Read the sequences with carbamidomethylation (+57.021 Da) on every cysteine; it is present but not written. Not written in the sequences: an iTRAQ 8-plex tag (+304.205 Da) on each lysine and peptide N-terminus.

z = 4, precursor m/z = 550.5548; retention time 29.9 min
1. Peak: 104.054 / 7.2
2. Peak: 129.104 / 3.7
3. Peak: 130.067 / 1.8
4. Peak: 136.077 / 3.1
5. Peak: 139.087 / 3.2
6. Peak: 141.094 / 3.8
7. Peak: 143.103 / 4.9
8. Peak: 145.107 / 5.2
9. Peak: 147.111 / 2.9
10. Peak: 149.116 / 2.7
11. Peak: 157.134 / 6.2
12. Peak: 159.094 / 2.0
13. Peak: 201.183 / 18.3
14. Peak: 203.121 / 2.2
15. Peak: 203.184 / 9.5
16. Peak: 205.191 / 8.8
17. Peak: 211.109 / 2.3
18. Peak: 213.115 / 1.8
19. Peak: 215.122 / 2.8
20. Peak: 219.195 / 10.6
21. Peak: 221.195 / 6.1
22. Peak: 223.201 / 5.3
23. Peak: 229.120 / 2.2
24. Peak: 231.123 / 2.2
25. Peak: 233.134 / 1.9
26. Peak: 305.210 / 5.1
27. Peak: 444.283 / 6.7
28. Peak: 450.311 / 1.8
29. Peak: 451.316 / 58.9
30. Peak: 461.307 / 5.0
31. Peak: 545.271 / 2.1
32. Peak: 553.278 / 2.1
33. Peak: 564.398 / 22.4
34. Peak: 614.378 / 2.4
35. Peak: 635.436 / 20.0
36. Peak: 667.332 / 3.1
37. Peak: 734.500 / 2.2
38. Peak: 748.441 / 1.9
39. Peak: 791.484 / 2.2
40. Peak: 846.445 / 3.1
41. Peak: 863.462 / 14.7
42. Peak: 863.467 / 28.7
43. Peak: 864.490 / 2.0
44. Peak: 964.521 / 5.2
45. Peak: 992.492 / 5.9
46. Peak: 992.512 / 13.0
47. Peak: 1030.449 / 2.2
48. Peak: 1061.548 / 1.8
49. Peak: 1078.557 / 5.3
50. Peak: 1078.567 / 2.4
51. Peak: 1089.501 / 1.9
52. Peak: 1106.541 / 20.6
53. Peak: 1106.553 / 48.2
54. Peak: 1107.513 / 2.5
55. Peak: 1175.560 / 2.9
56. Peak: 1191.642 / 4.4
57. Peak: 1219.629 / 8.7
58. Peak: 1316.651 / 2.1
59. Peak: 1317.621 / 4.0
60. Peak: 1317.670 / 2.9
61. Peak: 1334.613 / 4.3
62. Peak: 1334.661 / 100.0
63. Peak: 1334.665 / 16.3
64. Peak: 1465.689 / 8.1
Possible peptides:
  RWTDENIDMVALK, 99%
Mods: only the fixed ones
Mass error: -3.5 ppm
Share of listed intensity explained: 47%
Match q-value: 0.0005
Protein: AAA+ ATPase domain-containing protein (DYNC1H1, A0ABI7XU61)
Position in protein: 2844-2856
Order not fixed by the main ion series: W2-T3
Ions assigned:
| m/z | ion |
|---|---|
| 451.316 | y1 |
| 1106.553 | b6 |
| 863.467 | b4 |
| 564.398 | y2 |
| 635.436 | y3 |
| 1334.665 | b8 |
| 992.512 | b5 |
| 1219.629 | b7 |
| 1465.689 | b9 |
| 104.054 | M immonium |
| 1078.557 | a6 |
| 305.210 | cleaved tag |
| 461.307 | b1 |
| 1191.642 | a7 |
| 1317.621 | b8-17 |
| 846.445 | b4-17 |
| 734.500 | y4 |
| 545.271 | b6-17^2 |
| 1316.651 | b8-18 |
| 159.094 | W immonium |
| 748.441 | b3 |

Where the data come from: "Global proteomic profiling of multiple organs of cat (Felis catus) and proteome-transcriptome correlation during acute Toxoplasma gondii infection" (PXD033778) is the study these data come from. Taxonomy: Felis catus. Sample details: time: 7 days post-infection. The peptides result from digestion with trypsin. Tandem mass spectra were obtained on TripleTOF 5600.